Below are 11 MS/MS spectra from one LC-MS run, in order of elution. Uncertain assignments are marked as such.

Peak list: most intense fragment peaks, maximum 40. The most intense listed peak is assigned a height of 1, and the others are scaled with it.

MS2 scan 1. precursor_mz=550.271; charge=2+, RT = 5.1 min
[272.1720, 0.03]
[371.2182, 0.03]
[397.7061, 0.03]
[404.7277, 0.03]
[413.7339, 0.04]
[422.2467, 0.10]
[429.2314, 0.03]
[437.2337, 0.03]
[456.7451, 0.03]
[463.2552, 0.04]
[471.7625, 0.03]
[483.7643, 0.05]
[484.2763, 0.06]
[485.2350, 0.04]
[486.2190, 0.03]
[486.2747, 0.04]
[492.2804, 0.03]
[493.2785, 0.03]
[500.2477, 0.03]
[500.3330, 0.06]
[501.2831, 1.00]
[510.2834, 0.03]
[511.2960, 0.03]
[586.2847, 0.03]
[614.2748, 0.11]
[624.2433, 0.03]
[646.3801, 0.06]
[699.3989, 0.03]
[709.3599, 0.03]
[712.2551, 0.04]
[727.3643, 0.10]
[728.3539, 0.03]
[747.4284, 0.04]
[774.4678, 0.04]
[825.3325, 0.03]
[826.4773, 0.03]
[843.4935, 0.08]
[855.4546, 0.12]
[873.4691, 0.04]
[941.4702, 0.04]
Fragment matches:
646.3801	y5
774.4678	y6 +K
941.4702	y7 +S(+79.97)
712.2551	b6
825.3325	b7 +L
843.4935	y7-H3PO4
422.2467	y7-H3PO4++
485.2350	b5-H3PO4
614.2748	b6-H3PO4
727.3643	b7-H3PO4
855.4546	b8-H3PO4
501.2831	precursor-H3PO4++
Best match: SAS(+79.97)KEELKK (0.98)
Modifications: phosphorylation on S3; Matched intensity: 65%; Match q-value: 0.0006; Protein: Myosin light chain kinase, smooth muscle (MYLK, Q15746); Residues: 1061-1069; Order taken from the database: S1-A2

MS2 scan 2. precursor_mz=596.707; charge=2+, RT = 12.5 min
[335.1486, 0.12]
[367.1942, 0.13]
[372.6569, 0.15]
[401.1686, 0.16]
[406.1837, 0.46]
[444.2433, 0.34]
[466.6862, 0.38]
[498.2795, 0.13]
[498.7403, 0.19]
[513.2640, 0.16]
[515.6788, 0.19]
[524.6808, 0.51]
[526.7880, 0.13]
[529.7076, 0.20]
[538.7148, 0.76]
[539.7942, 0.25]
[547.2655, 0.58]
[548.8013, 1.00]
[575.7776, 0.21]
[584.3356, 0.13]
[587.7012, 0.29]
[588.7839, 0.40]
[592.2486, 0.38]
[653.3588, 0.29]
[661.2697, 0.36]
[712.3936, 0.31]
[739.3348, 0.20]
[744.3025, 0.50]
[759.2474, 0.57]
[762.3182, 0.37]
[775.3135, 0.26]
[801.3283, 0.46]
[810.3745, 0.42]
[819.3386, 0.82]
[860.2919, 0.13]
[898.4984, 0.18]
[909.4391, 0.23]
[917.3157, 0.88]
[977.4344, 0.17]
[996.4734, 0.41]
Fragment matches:
335.1486	y2 +C(+57.02)R
406.1837	y3 +A
592.2486	y5 +GE
759.2474	y6 +S(+79.97)
860.2919	y7 +T
917.3157	y8 +G
524.6808	y9++ +M
661.2697	y6-H3PO4
762.3182	y7-H3PO4
819.3386	y8-H3PO4
515.6788	y9-H2O++
587.7012	precursor-H2O++
Best match: GSMGTS(+79.97)GEAC(+57.02)R (0.99)
Modifications: phosphorylation on S6 and carbamidomethylation on C10; Matched intensity: 37%; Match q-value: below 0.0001; Protein: Basement membrane-specific heparan sulfate proteoglycan core protein (HSPG2, P98160); Residues: 883-893; Order taken from the database: G1-S2, G7-E8, C10-R11

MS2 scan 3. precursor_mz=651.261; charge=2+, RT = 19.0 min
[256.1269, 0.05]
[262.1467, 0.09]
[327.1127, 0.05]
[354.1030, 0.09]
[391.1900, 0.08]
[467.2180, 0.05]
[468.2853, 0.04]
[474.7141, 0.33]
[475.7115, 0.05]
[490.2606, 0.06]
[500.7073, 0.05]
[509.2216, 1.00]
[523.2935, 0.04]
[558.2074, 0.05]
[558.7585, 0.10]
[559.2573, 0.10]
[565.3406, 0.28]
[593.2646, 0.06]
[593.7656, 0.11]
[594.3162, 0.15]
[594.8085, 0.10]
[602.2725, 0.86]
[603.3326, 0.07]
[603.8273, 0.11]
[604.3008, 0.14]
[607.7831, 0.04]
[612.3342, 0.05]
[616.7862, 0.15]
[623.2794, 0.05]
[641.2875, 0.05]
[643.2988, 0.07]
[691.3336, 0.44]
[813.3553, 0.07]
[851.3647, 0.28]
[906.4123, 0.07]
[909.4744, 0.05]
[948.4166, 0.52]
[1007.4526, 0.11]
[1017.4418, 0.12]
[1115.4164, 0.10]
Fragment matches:
262.1467	y2 +SR
391.1900	y3 +E
490.2606	y4 +V
604.3008	y5 +N
691.3336	y6 +S
851.3647	y7 +C(+57.02)
948.4166	y8 +P
474.7141	y8++
1115.4164	y9 +S(+79.97)
558.2074	y9++
354.1030	b3 +SVS(+79.97)
1017.4418	y9-H3PO4
509.2216	y9-H3PO4++
558.7585	y10-H3PO4++
256.1269	b3-H3PO4
813.3553	b8-H3PO4
602.2725	precursor-H3PO4++
559.2573	y10-H3PO4++ isotope
Best match: SVS(+79.97)PC(+57.02)SNVESR (0.99)
Modifications: phosphorylation on S3 and carbamidomethylation on C5; Matched intensity: 71%; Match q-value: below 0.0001; Protein: Serine/arginine repetitive matrix protein 2 (SRRM2, Q9UQ35); Residues: 952-962; Order taken from the database: S1-V2, S10-R11

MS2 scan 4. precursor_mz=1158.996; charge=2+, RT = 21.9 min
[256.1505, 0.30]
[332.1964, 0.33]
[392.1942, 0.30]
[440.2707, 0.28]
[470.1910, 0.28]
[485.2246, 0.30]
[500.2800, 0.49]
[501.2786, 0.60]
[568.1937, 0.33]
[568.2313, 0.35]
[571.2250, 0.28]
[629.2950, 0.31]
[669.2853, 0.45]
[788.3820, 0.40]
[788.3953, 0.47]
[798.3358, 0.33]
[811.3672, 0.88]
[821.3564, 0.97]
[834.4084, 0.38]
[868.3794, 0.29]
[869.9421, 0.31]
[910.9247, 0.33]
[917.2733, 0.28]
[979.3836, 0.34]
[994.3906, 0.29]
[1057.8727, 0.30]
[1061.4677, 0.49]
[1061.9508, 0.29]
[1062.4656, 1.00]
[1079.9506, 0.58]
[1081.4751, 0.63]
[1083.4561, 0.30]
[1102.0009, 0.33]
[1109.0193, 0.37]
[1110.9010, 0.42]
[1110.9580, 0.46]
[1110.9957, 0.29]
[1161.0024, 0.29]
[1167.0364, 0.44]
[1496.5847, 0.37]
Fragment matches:
332.1964	y3 +QGK
500.2800	y5 +PA
821.3564	y8 +PGS(+79.97)
1079.9506	y27++
669.2853	b10
811.3672	b12 +AA
868.3794	b13 +G
1081.4751	y12-H3PO4
Best match: SAGGGAGPGGAAGGGVGGGDEPGS(+79.97)PAQGK (0.90)
Modifications: phosphorylation on S24; Matched intensity: 28%; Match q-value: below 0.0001; Protein: Twist-related protein 1 (TWIST1, Q15672); Residues: 45-73; Order taken from the database: S1-A2, G3-G10, G14-E21, P22-S24, P25-A26, Q27-K29

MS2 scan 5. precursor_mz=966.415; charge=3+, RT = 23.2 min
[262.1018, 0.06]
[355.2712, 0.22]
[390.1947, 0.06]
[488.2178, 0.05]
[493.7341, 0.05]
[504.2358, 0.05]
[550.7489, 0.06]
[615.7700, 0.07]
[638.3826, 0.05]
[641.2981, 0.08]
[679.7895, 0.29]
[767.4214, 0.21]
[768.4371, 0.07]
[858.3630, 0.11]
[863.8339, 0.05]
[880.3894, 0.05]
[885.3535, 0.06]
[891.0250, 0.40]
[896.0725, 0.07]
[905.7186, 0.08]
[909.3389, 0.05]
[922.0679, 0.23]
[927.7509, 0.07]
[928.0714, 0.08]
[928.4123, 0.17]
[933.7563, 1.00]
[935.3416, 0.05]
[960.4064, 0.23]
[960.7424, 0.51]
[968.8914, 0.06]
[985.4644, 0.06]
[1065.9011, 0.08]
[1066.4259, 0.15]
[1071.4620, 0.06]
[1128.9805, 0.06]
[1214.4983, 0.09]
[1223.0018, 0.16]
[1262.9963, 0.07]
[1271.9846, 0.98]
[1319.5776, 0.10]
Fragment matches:
262.1018	y2 +QD
390.1947	y3 +K
504.2358	y4 +N
641.2981	y5 +H
985.4644	y8 +TKD
550.7489	y9++ +D
679.7895	y11++ +EE
909.3389	y14++ +YT(+79.97)D
1065.9011	y17++ +PSE
1271.9846	y21++
891.0250	y22+++ +K
355.2712	b3 +LLK
638.3826	b6 +PGE
767.4214	b7 +E
1071.4620	b18++
1128.9805	b19++ +D
1223.0018	y21-H3PO4++
1262.9963	y21-H2O++
933.7563	precursor-H3PO4+++
960.4064	precursor-H2O+++
960.7424	precursor-NH3+++
Best match: LLKPGEEPSEYT(+79.97)DEEDTKDHNKQD (0.40) or LLKPGEEPS(+79.97)EYTDEEDTKDHNKQD (0.35) or LLKPGEEPSEY(+79.97)TDEEDTKDHNKQD (0.25)
Protein: Membrane-associated progesterone receptor component 2 (PGRMC2, O15173); Residues: 200-223

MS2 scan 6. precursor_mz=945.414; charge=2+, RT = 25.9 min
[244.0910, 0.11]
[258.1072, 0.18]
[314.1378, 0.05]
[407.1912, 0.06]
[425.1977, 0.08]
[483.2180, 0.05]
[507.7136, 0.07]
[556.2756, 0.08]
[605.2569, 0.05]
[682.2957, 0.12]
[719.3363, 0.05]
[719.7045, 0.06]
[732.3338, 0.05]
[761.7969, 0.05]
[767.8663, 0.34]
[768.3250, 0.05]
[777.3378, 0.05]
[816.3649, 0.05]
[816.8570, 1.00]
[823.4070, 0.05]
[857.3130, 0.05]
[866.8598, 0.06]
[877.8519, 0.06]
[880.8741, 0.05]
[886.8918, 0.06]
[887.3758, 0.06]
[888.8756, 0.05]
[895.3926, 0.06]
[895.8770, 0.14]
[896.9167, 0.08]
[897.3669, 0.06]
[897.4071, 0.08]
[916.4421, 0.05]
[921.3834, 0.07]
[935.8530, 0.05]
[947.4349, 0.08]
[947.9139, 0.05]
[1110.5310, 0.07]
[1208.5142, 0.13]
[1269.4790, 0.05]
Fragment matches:
1208.5142	y11
768.3250	y14++ +PTE
816.8570	y15++ +P
880.8741	y16++ +Q
258.1072	b2 +EQ
682.2957	b6
1110.5310	y11-H3PO4
719.3363	y14-H3PO4++
767.8663	y15-H3PO4++
425.1977	int(PPTE)
Best match: EQPPTEPGPQSAS(+79.97)EVEK (0.50) or EQPPTEPGPQS(+79.97)ASEVEK (0.40)
Protein: Opioid growth factor receptor (OGFR, Q9NZT2); Residues: 393-409

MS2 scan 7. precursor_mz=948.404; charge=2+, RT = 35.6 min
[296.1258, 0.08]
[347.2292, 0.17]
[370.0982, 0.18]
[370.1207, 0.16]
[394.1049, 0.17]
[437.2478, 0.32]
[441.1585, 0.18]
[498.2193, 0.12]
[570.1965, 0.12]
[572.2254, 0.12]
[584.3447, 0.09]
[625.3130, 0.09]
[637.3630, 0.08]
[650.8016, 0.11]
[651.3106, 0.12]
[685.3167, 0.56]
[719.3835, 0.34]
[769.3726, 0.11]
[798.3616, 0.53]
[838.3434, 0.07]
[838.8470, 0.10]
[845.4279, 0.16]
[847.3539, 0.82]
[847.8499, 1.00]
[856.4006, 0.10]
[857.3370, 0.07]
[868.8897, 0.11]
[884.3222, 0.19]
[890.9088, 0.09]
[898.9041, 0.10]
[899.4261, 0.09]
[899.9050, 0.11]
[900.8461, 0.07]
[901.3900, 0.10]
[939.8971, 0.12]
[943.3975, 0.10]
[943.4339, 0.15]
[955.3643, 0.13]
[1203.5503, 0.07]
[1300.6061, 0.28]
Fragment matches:
347.2292	y3 +SIK
625.3130	y5 +YD
769.3726	y7 +GS
856.4006	y8 +S
943.4339	y9 +S
1203.5503	y11 +PY
1300.6061	y12 +P
650.8016	y12++
847.3539	y15++ +PES(+79.97)
685.3167	y13-H3PO4++
798.3616	y15-H3PO4++
838.3434	y15-H2O++
838.8470	y15-NH3++
498.2193	b5-H3PO4
899.4261	precursor-H3PO4++
939.8971	precursor-NH3++
847.8499	y15++ isotope
Best match: TTPES(+79.97)PPYSSGSYDSIK (0.99)
Modifications: phosphorylation on S5; Matched intensity: 59%; Protein: Nucleolar protein 4-like (NOL4L, Q96MY1); Residues: 126-142; Order taken from the database: P3-S5, P7-Y8, G11-S12, Y13-D14, S15-K17

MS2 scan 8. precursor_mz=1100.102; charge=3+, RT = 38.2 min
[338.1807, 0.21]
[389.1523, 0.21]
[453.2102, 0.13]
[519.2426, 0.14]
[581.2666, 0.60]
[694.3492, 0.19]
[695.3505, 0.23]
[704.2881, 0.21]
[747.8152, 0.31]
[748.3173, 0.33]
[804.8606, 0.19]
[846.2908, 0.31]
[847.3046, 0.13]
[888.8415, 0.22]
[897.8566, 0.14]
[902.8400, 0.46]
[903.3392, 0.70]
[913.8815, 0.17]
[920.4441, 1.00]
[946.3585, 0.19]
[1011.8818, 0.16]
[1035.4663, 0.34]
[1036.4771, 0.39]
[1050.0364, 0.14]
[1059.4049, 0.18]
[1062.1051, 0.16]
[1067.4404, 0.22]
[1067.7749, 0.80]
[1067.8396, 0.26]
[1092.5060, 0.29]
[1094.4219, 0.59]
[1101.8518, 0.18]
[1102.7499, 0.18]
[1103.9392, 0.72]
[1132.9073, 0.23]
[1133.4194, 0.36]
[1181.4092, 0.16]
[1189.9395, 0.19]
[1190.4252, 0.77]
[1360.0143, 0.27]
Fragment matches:
338.1807	y2 +YR
453.2102	y3 +D
581.2666	y4 +Q
694.3492	y5 +L
920.4441	y7 +PE
1035.4663	y8 +D
747.8152	y12++
1011.8818	y16++
389.1523	b3 +C(+57.02)EV
846.2908	b14++
902.8400	b15++ +I
946.3585	b16++ +S
1189.9395	b20++
1103.9392	y18-NH3++
1059.4049	b18-NH3++
1181.4092	b20-NH3++
1067.4404	precursor-H3PO4+++
1094.4219	precursor-NH3+++
748.3173	y12++ isotope
903.3392	b15++ isotope
1036.4771	y8 isotope
Best match: C(+57.02)EVNAEDKENSGDY(+79.97)ISENEDPELQDYR (0.55) or C(+57.02)EVNAEDKENS(+79.97)GDYISENEDPELQDYR (0.20) or C(+57.02)EVNAEDKENSGDYIS(+79.97)ENEDPELQDYR (0.10)
Protein: A-kinase anchor protein 9 (AKAP9, Q99996); Residues: 1220-1246

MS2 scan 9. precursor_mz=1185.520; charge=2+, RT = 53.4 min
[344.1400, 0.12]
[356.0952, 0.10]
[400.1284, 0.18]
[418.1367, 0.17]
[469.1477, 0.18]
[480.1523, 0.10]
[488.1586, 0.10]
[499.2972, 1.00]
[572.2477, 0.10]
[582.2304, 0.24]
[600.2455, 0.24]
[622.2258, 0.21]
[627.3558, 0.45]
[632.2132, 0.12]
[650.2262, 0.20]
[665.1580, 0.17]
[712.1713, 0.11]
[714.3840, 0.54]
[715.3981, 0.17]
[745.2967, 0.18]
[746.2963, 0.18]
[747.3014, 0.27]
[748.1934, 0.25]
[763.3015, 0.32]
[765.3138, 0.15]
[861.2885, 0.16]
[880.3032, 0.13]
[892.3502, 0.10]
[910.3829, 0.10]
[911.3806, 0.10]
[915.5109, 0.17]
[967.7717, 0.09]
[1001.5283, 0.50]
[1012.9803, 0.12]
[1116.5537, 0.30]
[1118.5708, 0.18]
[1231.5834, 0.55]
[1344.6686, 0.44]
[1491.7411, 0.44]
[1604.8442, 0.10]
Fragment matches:
499.2972	y4
627.3558	y5 +Q
714.3840	y6 +S
1001.5283	y9 +STV
1116.5537	y10 +D
1231.5834	y11 +D
1344.6686	y12 +L
1491.7411	y13 +F
1604.8442	y14 +I
665.1580	b5
480.1523	b4-H3PO4
748.1934	b6-H2O
861.2885	b7-H2O
Best match: YS(+79.97)SC(+57.02)STIFLDDSTVSQPNLR (0.40) or YSS(+79.97)C(+57.02)STIFLDDSTVSQPNLR (0.40) or YSSC(+57.02)S(+79.97)TIFLDDSTVSQPNLR (0.15)
Protein: Cyclin-Y-like protein 1 (CCNYL1, Q8N7R7); Residues: 120-139

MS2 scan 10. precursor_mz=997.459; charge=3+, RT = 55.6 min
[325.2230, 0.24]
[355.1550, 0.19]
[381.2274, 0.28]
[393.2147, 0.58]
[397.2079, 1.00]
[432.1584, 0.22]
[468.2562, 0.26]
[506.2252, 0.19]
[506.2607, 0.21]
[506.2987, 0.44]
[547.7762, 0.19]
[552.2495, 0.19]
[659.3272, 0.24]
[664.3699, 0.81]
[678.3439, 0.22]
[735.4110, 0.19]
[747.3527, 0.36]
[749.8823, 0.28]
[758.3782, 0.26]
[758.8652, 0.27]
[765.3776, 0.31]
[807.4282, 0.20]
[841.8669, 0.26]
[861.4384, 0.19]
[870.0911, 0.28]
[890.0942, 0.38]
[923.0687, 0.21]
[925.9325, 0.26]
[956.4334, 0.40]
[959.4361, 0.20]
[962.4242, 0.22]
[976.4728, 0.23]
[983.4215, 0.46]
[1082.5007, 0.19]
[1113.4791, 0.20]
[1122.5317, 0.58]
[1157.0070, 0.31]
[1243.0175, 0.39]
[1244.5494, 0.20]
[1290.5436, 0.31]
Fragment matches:
381.2274	y3 +PHK
468.2562	y4 +S
664.3699	y6 +PV
735.4110	y7 +A
1122.5317	y10 +EEE
758.3782	y14++
841.8669	y15++ +S(+79.97)
983.4215	y18++ +GPE
1113.4791	y20++ +LM(+15.99)
1157.0070	y21++ +S
1243.0175	y23++ +DG
393.2147	b4
506.2987	b5 +L
678.3439	b7 +DG
765.3776	b8 +S
1082.5007	b11 +LM(+15.99)G
976.4728	y9-NH3
747.3527	b8-H2O
861.4384	b9-NH3
397.2079	int(PALD)
Best match: (-17.03)-QLPALDGSLM(+15.99)GPES(+79.97)PPAQEEEAPVSPHK (0.90)
Modifications: cyclisation to pyroglutamate on the N-terminus, oxidation on M10 and phosphorylation on S14; Matched intensity: 61%; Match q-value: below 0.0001; Protein: Protein KRI1 homolog (KRI1, Q8N9T8); Residues: 615-642; Order taken from the database: Q1-A4, D6-G7, L9-M10, P12-E13, P15-Q18, P23-V24, P26-K28

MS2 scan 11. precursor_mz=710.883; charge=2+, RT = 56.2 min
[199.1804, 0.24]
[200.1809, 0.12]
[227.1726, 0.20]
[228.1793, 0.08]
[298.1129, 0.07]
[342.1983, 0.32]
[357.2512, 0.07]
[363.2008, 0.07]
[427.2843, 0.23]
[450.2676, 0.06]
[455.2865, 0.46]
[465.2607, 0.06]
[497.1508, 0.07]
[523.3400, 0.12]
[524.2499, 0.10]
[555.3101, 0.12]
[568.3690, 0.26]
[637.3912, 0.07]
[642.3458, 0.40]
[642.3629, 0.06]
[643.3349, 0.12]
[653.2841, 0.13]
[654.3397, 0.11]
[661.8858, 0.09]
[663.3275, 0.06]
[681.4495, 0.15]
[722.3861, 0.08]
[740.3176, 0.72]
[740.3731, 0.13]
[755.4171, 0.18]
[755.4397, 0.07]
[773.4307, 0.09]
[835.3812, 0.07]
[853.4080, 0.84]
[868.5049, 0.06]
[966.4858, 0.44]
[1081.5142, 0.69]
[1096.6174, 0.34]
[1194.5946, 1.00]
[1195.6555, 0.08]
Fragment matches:
357.2512	y3 +PIK
524.2499	y4 +S(+79.97)
653.2841	y5 +E
740.3176	y6 +S
853.4080	y7 +I
966.4858	y8 +L
1081.5142	y9 +D
1194.5946	y10 +L
654.3397	y11++ +I
227.1726	b2 +II
455.2865	b4 +LD
568.3690	b5 +L
681.4495	b6 +I
555.3101	y5-H3PO4
642.3458	y6-H3PO4
755.4397	y7-H3PO4
835.3812	y7-H2O
868.5049	y8-H3PO4
1096.6174	y10-H3PO4
199.1804	a2
661.8858	precursor-H3PO4++
342.1983	int(ILD)
Best match: IILDLISES(+79.97)PIK (0.99)
Modifications: phosphorylation on S9; Matched intensity: 80%; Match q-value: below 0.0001; Protein: Heterogeneous nuclear ribonucleoprotein K (HNRNPK, P61978); Residues: 208-219; Order taken from the database: P10-K12

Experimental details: Sample origin: Homo sapiens. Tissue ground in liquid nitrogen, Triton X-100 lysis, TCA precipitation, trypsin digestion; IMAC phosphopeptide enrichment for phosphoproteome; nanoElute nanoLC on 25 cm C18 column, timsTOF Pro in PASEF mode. Proteolytic enzyme: trypsin.